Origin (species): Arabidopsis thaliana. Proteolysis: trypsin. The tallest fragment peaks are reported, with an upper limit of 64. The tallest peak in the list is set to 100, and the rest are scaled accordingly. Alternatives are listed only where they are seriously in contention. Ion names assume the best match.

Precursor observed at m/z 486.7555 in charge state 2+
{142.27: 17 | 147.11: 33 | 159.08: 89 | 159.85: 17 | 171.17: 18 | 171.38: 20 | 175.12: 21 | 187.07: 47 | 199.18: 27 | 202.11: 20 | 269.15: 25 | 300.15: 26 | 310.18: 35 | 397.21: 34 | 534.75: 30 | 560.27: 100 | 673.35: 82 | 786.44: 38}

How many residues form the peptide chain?
8 amino acid residues.

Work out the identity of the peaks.
147.11 -> y1, 310.18 -> y2, 397.21 -> y3, 560.27 -> y4, 673.35 -> y5, 786.44 -> y6, 187.07 -> b2, 300.15 -> b3, 159.08 -> a2

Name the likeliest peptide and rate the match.
DALIYSYK
Certainty: firm

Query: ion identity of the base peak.
Peak m/z 560.27 -> y4: the last 4 residues (YSYK), charge 1+.

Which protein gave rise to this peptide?
Inhibitor I9 domain-containing protein (Q8LAP0), residues 84 to 91 (shared; other genes: 3).